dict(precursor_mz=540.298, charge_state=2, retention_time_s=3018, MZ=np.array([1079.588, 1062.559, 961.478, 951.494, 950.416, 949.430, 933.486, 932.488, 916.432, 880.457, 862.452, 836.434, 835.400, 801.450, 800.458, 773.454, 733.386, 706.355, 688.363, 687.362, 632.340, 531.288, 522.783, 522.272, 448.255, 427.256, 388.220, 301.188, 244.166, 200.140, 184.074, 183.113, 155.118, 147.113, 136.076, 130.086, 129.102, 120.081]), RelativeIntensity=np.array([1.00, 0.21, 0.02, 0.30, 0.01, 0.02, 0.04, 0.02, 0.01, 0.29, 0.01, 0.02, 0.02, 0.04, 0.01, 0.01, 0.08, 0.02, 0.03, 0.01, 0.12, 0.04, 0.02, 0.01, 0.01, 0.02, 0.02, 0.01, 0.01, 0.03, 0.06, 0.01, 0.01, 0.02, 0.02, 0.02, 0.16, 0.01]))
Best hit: KAFTPFSGPK 99%
Modified residues: none
Formula: C52H78N12O13
Monoisotopic mass: 1078.5811 Da
Protein match: Xaa-Pro dipeptidase (PEPD, P12955)
Location: 484-493
Species: Homo sapiens
Measured neutral mass: 1078.581 Da
Residues whose order the peaks leave open: P5-F6
What each peak is: 120.081 = imm F; 129.102 = y1-H2O; 130.086 = y1-NH3; 147.113 = y1; 183.113 = b2-NH3; 200.140 = b2; 244.166 = y2; 301.188 = y3; 388.220 = y4; 448.255 = b4; 531.288 = precursor-H2O++; 632.340 = y6; 733.386 = y7; 836.434 = b8; 862.452 = y8-H2O; 880.457 = y8; 933.486 = b9; 951.494 = y9; 1079.588 = precursor

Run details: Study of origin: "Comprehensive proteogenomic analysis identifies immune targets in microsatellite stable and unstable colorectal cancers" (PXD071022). In terms of species, the sample is from Homo sapiens. Conditions of this sample: material: primary tumor tissue (colon); clinical group: gastrointestinal stromal tumor; extract: HLA class I peptides (W6/32 immunoprecipitation). Peptides analyzed as is, no protease digest. Tandem mass spectra were obtained on Orbitrap Ascend.